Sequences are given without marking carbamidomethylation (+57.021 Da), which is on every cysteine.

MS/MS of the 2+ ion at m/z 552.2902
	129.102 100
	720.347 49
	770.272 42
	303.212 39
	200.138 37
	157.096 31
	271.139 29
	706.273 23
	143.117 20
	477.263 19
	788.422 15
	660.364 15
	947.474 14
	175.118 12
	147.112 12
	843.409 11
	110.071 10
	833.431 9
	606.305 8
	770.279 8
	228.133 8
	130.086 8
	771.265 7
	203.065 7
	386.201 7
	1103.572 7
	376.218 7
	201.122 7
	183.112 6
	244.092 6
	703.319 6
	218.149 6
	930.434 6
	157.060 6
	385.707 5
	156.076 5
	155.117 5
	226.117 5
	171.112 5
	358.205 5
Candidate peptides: {"SDIQEIDKR": "98%"}
Formula: C45H78N14O18
Precursor error: +3.6 ppm
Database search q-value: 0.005
Protein: Autophagy-related protein (DASC09_058130, A0AAV5QVD2)
Location: 39-47
Stretches of unproven order: S1-D2, E5-D7
Marked peaks:
| m/z | ion |
|---|---|
| 175.118 | y1 |
| 203.065 | b2 |
| 303.212 | y2 |
| 385.707 | y6-H2O++ |
| 386.201 | y6-NH3++ |
| 660.364 | y5 |
| 788.422 | y6 |

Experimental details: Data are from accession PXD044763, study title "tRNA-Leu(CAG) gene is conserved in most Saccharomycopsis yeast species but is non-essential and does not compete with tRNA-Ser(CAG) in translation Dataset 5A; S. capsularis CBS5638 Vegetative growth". Species: Saccharomycopsis capsularis. Conditions of this sample: strain: CBS5638; material: cells; time: 3 days (vegetative growth); medium: YPD agar. Protease: trypsin. MS used: Q Exactive. Fragments with a clear isotope pattern were recalculated as singly charged ions.